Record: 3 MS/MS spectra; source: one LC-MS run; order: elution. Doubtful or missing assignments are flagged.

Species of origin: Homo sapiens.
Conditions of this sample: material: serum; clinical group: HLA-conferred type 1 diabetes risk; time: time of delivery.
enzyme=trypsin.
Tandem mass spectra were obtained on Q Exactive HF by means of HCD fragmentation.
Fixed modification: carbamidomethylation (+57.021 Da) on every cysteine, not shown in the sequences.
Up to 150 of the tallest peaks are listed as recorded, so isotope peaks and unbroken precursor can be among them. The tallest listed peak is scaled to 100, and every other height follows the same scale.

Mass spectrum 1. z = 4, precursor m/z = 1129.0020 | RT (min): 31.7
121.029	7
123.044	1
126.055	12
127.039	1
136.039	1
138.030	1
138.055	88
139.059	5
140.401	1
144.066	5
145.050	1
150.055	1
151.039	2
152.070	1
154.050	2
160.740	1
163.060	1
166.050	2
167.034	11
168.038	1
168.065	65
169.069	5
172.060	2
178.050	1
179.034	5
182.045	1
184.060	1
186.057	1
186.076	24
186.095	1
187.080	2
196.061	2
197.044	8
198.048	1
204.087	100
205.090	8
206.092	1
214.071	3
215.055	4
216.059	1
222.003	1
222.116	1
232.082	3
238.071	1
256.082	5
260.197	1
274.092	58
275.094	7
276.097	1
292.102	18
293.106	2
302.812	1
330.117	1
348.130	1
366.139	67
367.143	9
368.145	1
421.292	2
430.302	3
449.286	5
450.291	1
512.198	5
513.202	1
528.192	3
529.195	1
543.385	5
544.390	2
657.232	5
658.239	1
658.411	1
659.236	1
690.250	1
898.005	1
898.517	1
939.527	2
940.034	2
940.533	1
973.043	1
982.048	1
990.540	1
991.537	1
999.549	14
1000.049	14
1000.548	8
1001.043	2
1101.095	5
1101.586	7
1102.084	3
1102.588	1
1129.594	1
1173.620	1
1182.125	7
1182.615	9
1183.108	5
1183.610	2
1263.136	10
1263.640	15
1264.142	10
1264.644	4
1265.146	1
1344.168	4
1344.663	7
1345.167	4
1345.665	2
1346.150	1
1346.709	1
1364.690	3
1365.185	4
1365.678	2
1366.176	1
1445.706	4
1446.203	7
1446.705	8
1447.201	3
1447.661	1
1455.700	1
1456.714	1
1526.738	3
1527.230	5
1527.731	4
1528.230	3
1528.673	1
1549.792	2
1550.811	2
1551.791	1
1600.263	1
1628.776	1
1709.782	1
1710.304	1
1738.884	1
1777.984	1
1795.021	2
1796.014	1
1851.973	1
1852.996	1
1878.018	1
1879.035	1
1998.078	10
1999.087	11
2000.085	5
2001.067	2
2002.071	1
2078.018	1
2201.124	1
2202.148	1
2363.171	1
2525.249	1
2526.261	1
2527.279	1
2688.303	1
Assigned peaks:
ox HexNAc	204.087
ox HexNAc fragment	138.055
ox HexHexNAc	366.139
ox HexNAc-2H2O	168.065
ox NeuAc-H2O	274.092
ox HexNAc-H2O	186.076
ox NeuAc	292.102
Y4^2+ isotope	1263.640
Y1^2+ isotope	1000.049
Y1^2+	999.549
Y1 isotope	1999.087
Y1	1998.078
Y4^2+	1263.136
Y4^2+ 2nd isotope	1264.142
ox HexHexNAc isotope	367.143
ox HexNAc isotope	205.090
Y1^2+ 2nd isotope	1000.548
Y5^2+ isotope	1344.663
ox NeuAc-H2O isotope	275.094
ox HexNAc fragment isotope	139.059
ox HexNAc-2H2O isotope	169.069
ox HexNAc fragment	144.066
Y1 2nd isotope	2000.085
y5	543.385
b4	449.286
Y2^2+	1101.095
ox HexHexNAcFuc	512.198
ox HexHexNAcNeuAc	657.232
Y5^2+ 2nd isotope	1345.167
Y5^2+	1344.168
Y4^2+ 3rd isotope	1264.644
ox Hex2HexNAc	528.192
y4	430.302
Y1^2+ 3rd isotope	1001.043
a4	421.292
ox NeuAc isotope	293.106
Y5^2+ 3rd isotope	1345.665
ox HexNAc-H2O isotope	187.080
Y0	1795.021
y5 isotope	544.390
Y0 isotope	1796.014
b4 isotope	450.291
Y0^2+	898.005
ox HexHexNAcNeuAc isotope	658.239
ox HexHexNAc 2nd isotope	368.145
y2	260.197
y6	658.411
ox HexHexNAcFuc isotope	513.202
ox HexNAc 2nd isotope	206.092
ox Hex2HexNAc isotope	529.195
ox NeuAc-H2O 2nd isotope	276.097
Sequence: VVLHPN[+2715.9626]YSQVDIGLIK with an M+2 precursor (90%)

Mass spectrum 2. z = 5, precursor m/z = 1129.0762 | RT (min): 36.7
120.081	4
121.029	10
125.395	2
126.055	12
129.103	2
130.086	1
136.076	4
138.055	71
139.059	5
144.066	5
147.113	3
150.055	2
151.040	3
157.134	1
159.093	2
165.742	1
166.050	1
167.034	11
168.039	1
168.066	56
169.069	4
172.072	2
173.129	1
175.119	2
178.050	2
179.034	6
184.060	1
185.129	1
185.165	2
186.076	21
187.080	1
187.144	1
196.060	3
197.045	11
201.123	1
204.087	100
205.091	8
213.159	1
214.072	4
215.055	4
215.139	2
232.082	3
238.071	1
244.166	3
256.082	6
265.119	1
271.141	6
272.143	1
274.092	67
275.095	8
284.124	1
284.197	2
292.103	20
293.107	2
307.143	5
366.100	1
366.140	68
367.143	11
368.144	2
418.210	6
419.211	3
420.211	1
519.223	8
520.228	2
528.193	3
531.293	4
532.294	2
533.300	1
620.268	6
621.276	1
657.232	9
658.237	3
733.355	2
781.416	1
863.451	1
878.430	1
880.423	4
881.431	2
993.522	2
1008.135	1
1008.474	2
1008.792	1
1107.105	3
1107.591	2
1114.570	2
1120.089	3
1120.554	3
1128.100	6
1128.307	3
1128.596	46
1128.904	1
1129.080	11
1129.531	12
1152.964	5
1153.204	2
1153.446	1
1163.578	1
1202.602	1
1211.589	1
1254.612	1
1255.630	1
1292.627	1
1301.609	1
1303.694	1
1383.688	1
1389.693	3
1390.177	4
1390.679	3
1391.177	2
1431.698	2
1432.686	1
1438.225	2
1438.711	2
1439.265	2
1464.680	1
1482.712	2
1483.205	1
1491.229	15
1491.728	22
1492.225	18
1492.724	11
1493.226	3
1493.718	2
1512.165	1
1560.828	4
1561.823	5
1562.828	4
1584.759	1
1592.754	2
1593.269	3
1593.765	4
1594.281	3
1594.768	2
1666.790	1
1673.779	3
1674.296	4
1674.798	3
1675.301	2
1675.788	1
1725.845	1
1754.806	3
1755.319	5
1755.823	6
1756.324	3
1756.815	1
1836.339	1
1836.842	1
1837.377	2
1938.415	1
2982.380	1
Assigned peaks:
ox HexNAc	204.087
ox HexNAc fragment	138.055
ox HexHexNAc	366.140
ox NeuAc-H2O	274.092
ox HexNAc-2H2O	168.066
Y1^2+ isotope	1491.728
ox HexNAc-H2O	186.076
ox NeuAc	292.103
Y1^2+ 2nd isotope	1492.225
Y1^2+	1491.229
Y1^2+ 3rd isotope	1492.724
ox HexHexNAc isotope	367.143
ox HexHexNAcNeuAc	657.232
y4	519.223
ox HexNAc isotope	205.091
ox NeuAc-H2O isotope	275.095
Y4^2+ 2nd isotope	1755.823
y5	620.268
ox HexNAc fragment isotope	139.059
Y4^2+ isotope	1755.319
y2	307.143
ox HexNAc fragment	144.066
Y immonium	136.076
ox HexNAc-2H2O isotope	169.069
F immonium	120.081
y7	880.423
Y4^2+	1754.806
ox Hex2HexNAc	528.193
Y3^2+	1673.779
Y4^2+ 3rd isotope	1756.324
Y0^2+	1389.693
y1	147.113
ox HexHexNAcNeuAc isotope	658.237
y1-18	129.103
y7 isotope	881.431
Y2^2+	1592.754
y6	733.355
ox NeuAc isotope	293.107
y4 isotope	520.228
ox HexHexNAc 2nd isotope	368.144
b2	215.139
int. IV-28	185.165
a2	187.144
y5 isotope	621.276
int. IV	213.159
y10	1254.612
ox HexNAc-H2O isotope	187.080
int. TY	265.119
y1-17	130.086
int. SI	201.123
int. SI-28	173.129
Sequence: ITYSIVQTN[+2861.0001]CSKENFLFLTPDCK with an M+2 precursor (90%)

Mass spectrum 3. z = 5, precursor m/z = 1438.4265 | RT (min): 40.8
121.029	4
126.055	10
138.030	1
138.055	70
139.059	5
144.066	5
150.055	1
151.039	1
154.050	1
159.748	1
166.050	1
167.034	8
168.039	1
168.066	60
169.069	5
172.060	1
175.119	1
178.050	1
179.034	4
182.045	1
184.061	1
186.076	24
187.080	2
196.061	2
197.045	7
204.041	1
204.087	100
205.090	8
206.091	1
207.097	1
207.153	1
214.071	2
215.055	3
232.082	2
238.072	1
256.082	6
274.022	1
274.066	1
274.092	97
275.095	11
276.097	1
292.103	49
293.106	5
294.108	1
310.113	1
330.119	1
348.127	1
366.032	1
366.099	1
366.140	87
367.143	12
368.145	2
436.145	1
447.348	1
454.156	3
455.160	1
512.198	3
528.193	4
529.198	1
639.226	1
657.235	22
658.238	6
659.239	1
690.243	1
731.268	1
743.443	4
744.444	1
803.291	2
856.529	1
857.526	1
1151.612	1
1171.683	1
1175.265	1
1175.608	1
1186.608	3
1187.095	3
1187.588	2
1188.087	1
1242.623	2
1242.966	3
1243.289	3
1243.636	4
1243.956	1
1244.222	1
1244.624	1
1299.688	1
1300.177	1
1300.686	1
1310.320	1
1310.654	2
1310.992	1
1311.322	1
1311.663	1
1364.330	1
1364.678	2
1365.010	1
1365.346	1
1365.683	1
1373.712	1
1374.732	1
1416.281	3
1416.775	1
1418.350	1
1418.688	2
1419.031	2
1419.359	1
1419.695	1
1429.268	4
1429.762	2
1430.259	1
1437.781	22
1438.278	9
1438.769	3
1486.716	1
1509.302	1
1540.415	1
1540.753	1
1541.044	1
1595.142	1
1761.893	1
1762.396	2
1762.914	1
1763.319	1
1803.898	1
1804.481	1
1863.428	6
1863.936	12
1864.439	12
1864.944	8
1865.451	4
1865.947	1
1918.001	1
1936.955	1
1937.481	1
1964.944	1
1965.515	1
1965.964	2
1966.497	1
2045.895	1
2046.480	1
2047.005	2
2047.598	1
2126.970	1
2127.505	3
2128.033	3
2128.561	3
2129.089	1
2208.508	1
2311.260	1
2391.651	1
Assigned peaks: nothing assigned
Sequence: no confident match